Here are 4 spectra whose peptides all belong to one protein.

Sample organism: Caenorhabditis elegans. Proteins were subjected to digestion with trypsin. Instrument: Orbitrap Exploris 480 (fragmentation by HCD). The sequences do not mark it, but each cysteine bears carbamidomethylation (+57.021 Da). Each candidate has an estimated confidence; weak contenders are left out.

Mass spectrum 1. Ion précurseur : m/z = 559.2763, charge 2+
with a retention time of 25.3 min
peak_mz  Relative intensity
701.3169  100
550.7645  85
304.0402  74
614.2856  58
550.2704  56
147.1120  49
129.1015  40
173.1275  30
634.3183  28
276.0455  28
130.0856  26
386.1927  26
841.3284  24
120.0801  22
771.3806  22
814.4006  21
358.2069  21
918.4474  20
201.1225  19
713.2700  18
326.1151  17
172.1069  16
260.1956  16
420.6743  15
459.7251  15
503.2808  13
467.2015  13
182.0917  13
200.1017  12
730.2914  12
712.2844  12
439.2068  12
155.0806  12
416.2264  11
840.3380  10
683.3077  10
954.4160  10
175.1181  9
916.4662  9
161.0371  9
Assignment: QAFHMDQLK (confidence 0.99)
Annotation:
imm F 120.08
y1-H2O 129.10
y1-NH3 130.09
y1 147.11
a2 172.11
b2-H2O 182.09
b2 200.10
y2 260.20
y6++ 386.19
b7-H2O++ 420.67
y7++ 459.73
b4-NH3 467.20
y4 503.28
precursor-H2O++ 550.27
precursor-NH3++ 550.76
y5 634.32
b6-H2O 712.28
b6-NH3 713.27
b6 730.29
y6 771.38
b7-H2O 840.34
b7-NH3 841.33
y7 918.45
b8-NH3 954.42

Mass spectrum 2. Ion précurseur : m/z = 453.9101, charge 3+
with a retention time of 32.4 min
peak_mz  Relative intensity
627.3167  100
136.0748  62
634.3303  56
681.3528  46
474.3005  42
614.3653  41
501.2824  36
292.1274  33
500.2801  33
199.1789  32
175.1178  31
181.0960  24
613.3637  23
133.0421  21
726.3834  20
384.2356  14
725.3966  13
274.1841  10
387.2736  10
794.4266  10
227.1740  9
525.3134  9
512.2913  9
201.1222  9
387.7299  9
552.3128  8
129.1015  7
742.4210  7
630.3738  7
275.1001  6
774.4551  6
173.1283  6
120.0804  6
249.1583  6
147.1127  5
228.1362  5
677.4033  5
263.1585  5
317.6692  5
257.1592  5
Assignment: RNLAGDVCSIVR (confidence 0.99)
Annotation:
imm C(cam) 133.04
y1 175.12
b4++ 228.14
y2-NH3 257.16
y2 274.18
y5++ 317.67
b3 384.24
y3 387.27
y4 474.30
b5 512.29
b6 627.32
y5 634.33
b7 726.38

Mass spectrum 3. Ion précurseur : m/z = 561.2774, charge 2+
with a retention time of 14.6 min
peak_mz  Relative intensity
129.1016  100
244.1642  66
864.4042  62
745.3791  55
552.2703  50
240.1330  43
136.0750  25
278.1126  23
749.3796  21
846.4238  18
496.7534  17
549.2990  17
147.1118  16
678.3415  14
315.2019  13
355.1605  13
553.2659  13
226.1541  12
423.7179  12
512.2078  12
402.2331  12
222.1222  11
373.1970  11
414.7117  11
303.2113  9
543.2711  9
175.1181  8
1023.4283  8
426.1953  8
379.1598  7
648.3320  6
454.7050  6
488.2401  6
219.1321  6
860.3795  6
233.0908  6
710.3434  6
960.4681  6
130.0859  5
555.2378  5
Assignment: EKDAEFSAPK (confidence 0.99)
Annotation:
y1-H2O 129.10
y1-NH3 130.09
y1 147.11
y2-H2O 226.15
b2-H2O 240.13
y2 244.16
y3 315.20
b3-H2O 355.16
y4 402.23
b4-H2O 426.20
y9-NH3++ 488.24
y9++ 496.75
y5 549.30
precursor-H2O++ 552.27
b5-H2O 555.24
y6 678.34
y7 749.38
b8-H2O 860.38
y8 864.40

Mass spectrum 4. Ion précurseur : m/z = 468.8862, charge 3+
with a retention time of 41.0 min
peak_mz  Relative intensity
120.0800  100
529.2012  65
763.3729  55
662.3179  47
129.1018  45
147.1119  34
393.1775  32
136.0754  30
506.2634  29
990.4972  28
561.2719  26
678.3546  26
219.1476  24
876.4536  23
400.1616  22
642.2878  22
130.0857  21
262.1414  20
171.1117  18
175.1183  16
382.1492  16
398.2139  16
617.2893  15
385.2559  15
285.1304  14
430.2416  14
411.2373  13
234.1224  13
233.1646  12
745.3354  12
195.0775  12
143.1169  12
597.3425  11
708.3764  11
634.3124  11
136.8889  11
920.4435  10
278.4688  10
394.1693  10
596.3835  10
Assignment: HFDELEQIMDK (confidence 0.99)
Annotation:
imm F 120.08
y1-H2O 129.10
y1-NH3 130.09
y1 147.11
y2 262.14
b2 285.13
b3-H2O 382.15
y3 393.18
b3 400.16
y4 506.26
b4 529.20
y5-NH3 617.29
y5 634.31
b5 642.29
y6 763.37
y7 876.45

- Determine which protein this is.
  SWI/SNF complex subunit SMARCC2 (swsn-1, H8ESF3).

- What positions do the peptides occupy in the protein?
  EKDAEFSAPK (41-50), RNLAGDVCSIVR (147-158), HFDELEQIMDK (493-503), QAFHMDQLK (520-528).

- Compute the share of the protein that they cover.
  5%, that is 42 of 792 residues.